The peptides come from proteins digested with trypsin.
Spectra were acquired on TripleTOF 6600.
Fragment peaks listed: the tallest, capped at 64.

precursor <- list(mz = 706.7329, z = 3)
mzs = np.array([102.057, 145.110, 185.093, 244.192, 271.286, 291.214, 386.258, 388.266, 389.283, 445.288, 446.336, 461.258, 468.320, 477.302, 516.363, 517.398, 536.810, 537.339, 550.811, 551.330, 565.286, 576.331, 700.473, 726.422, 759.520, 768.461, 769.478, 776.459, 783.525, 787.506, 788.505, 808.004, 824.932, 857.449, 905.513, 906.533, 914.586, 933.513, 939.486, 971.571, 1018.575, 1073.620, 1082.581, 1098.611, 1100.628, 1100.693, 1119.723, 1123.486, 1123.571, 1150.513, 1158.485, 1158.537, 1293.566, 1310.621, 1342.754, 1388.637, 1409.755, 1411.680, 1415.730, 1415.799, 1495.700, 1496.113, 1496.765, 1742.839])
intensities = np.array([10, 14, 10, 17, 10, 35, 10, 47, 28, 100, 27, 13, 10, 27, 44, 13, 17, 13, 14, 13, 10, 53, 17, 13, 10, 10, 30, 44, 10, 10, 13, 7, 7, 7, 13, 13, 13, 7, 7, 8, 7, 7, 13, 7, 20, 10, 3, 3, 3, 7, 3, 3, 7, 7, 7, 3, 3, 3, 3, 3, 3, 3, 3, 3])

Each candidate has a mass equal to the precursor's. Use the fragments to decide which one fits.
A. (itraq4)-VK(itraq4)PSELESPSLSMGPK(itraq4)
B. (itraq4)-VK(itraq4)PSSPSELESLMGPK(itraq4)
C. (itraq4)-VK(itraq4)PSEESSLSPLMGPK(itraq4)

B. Number of matched b and y ions: 8 for A, 14 for B and 7 for C.

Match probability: 0.99
Marked peaks:
- 102.057: E immonium
- 145.110: whole tag
- 185.093: int PS
- 291.214: y1
- 388.266: y2
- 445.288: y3
- 477.302: b7-H2O 2+
- 516.363: b2
- 550.811: b8 2+
- 565.286: y9-H2O 2+
- 576.331: y4
- 700.473: b4
- 769.478: b5-H2O
- 776.459: y6
- 787.506: b5
- 857.449: b14-NH3 2+
- 905.513: y7
- 971.571: b7
- 1018.575: y8
- 1082.581: b8-H2O
- 1100.628: b8
- 1342.754: b10